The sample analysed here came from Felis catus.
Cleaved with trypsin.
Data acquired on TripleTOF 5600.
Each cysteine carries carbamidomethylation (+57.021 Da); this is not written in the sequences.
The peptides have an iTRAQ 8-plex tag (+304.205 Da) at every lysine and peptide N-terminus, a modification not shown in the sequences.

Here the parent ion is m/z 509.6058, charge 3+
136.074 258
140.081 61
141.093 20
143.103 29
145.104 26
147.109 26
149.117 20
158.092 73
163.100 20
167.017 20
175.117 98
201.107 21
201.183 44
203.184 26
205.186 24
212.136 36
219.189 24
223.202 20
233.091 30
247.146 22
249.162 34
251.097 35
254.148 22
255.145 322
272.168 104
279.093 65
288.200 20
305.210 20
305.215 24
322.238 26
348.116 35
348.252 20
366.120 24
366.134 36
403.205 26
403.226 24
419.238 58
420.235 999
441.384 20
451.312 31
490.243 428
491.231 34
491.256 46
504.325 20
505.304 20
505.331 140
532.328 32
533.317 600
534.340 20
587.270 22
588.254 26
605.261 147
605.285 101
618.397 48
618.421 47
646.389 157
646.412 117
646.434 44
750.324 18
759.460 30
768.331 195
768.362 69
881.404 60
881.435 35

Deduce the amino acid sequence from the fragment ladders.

A precursor at m/z 509.6058 with charge 3+ means a neutral mass of 1525.796 Da.

y series, read from the C-terminus, beginning at water plus a proton (19.018):
y1 175.117: +156.099 = R
y2 272.168: +97.051 = P
y3 403.205: +131.037 = M
y4 490.243: +87.038 = S
y5 605.261: +115.018 = D
y6 768.331: +163.070 = Y
y7 881.404: +113.073 = L/I
Step from the last y ion to MH+: 645.40 = an unresolved gap

Stepping through the b ions from the N-terminus, beginning from a proton (1.007):
b1 420.235: +419.228 = D with the terminal +304.21
b2 533.317: +113.082 = L/I
b3 646.412: +113.095 = L/I

The spectrum matches DLLIYDSMPR, whose calculated mass is 1525.812 Da. These steps cannot tell L from I.

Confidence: confident, 99%
Peak annotations: 420.235 b1, 533.317 b2, 490.243 y4, 255.145 y2-NH3, 136.074 Y immonium, 768.331 y6, 605.261 y5, 505.331 a2, 646.412 b3, 272.168 y2, 175.117 y1, 158.092 y1-NH3, 279.093 internal-YD, 881.404 y7, 618.421 a3, 403.205 y3, 588.254 y5-NH3, 587.270 y5-H2O, 305.210 whole tag, 750.324 y6-H2O